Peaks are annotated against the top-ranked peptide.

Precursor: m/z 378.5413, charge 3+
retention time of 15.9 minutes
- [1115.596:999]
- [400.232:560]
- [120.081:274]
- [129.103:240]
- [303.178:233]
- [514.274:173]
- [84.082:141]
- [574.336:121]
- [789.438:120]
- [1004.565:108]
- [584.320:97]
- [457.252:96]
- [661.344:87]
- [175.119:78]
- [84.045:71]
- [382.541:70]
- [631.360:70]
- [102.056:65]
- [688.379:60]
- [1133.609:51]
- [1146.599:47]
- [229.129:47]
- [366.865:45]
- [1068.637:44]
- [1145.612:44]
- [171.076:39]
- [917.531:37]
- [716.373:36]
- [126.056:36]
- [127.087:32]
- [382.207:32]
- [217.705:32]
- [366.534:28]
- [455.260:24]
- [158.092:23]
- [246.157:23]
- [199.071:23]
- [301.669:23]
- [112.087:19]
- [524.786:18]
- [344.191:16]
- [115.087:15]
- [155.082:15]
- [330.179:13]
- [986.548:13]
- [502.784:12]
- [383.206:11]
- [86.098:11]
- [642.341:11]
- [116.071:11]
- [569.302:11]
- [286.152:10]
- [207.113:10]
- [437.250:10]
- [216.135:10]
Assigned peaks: 175.12 y1, 246.16 y2, 303.18 y3, 400.23 y4, 457.25 y5, 229.13 y5²⁺, 514.27 y6, 661.34 y7, 789.44 y8, 917.53 y9, 1004.57 y10, 502.78 y10²⁺, 158.09 y1-NH3, 286.15 y3-NH3, 383.21 y4-NH3, 986.55 y10-H2O, 199.07 b2-H2O, 455.26 b4-H2O, 301.67 b5-H2O²⁺, 330.18 b6-H2O²⁺, 716.37 b7-H2O, 102.06 a1, 1133.61 p, 127.09 int. GP-CO, 155.08 int. GP, 216.14 int. SK, 84.05 immonium E-H2O, 84.08 immonium K-NH3, 112.09 immonium R-NH3, 120.08 immonium F
Rank 1: ESKKFGGPGAR
Posterior probability: 99%
Monoisotopic mass: 1132.5989 Da
Bonds covered: 10 of 10
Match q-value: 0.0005
Source protein: Small ribosomal subunit protein uS9 (RPS16, P62249)
Position in protein: 128-138
Taxon: Homo sapiens
Observed mass: 1132.602 Da

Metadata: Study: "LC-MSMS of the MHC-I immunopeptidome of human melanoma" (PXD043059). Source organism: Homo sapiens. The sample: extract: MHC class I immunoprecipitated peptides. Enzyme: none (no digestion step). Data acquired on orbitrap.